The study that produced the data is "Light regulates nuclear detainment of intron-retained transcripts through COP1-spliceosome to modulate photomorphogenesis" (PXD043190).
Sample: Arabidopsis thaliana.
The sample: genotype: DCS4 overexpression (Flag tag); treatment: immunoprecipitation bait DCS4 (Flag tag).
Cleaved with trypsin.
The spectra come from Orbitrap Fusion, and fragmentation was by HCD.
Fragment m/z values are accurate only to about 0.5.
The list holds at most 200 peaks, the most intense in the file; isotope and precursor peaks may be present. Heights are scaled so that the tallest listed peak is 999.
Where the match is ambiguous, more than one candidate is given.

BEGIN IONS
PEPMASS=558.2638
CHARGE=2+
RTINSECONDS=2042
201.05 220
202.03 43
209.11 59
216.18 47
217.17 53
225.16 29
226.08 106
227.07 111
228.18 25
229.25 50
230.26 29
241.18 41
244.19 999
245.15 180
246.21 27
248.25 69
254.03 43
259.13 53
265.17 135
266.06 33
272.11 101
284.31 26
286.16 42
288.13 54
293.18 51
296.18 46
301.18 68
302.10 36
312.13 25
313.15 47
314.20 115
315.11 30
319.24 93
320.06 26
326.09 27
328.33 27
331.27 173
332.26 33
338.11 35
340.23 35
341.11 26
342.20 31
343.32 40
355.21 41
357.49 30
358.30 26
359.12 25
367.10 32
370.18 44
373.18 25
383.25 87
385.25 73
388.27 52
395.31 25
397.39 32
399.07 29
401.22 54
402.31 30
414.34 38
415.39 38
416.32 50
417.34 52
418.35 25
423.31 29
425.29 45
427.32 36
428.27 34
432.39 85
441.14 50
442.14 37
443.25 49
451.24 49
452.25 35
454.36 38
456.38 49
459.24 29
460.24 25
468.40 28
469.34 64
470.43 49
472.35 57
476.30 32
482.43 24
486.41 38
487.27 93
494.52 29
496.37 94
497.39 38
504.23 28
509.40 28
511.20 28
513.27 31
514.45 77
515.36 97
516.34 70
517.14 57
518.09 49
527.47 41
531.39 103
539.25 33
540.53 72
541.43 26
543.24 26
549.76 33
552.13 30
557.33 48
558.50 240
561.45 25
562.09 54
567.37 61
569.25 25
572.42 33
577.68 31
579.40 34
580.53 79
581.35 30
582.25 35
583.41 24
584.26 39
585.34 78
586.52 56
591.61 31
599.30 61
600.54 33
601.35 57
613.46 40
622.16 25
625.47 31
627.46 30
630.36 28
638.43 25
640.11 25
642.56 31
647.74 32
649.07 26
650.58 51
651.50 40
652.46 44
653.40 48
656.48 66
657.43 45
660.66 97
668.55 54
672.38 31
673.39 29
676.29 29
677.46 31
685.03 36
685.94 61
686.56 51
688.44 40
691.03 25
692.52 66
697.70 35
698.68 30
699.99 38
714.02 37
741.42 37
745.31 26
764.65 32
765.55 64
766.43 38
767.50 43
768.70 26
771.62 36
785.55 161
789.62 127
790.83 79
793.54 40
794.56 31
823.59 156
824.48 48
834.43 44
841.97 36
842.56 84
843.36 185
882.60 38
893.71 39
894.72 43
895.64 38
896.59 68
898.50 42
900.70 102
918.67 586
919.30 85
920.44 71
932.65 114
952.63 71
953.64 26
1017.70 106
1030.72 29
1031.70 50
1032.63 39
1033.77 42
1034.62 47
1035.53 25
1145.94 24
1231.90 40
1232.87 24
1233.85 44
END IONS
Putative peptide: EAAELAAESPQ, 99%
Elemental formula: C46H74N12O20
Calculated mass: 1114.5142 Da
Error: -1.1 ppm
Observed mass: 1114.513 Da
Order not fixed by the main ion series: E1-A2, L5-A6, S9-Q11
Annotation: 331.27 = y3, 531.39 = y5, 201.05 = b2, 272.11 = b3, 401.22 = b4, 656.48 = b7, 785.55 = b8, 226.08 = y2-H2O, 227.07 = y2-NH3, 314.20 = y3-NH3, 383.25 = b4-H2O, 496.37 = b5-H2O, 244.19 = y2 or a3, 497.39 = b5-H2O isotope